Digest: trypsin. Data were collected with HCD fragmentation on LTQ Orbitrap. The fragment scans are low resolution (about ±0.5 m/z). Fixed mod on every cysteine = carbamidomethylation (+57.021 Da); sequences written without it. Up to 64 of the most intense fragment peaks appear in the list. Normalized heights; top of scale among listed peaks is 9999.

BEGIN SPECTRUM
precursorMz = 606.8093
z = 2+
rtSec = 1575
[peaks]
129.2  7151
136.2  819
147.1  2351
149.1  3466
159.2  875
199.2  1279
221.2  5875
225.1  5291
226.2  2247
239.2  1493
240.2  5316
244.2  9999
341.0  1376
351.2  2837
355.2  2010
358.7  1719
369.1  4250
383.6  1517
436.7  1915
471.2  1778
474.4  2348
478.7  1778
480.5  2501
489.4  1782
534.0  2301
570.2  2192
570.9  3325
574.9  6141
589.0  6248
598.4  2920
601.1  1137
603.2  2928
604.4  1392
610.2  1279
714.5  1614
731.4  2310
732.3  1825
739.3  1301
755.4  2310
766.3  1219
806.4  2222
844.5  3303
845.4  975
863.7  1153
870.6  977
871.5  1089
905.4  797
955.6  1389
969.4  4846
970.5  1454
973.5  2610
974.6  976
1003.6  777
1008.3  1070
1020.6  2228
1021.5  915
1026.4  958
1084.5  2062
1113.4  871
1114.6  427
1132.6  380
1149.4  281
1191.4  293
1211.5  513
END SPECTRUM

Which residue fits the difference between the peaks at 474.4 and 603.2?
The residue matching the gap of 128.8 is glutamate (E), residue mass 129.0.

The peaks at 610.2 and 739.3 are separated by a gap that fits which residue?
The gap equals 129.1 and corresponds to glutamate (E), which has a residue mass of 129.0.

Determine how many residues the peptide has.
Length: 10 residues.

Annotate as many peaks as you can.
147.1 → y1 +K
244.2 → y2 +P
474.4 → y4 +TE
603.2 → y5 +E
731.4 → y6 +Q
844.5 → y7 +L
973.5 → y8 +E
240.2 → b2 +[Gln->pyro-Glu]-QK
369.1 → b3 +E
610.2 → b5 +LQ
739.3 → b6 +E
969.4 → b8 +TE
534.0 → b9++ +P
129.2 → y1-H2O
355.2 → y3-H2O
955.6 → y8-H2O
1084.5 → y9-NH3
351.2 → b3-H2O
341.0 → a3
604.4 → y5 isotope
845.4 → y7 isotope
970.5 → b8 isotope
974.6 → y8 isotope

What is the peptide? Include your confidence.
1) [Gln->pyro-Glu]-QKELQETEPK (0.99)

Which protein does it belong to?
Structural maintenance of chromosomes protein (smc3, Q803N2), residues 341 to 350.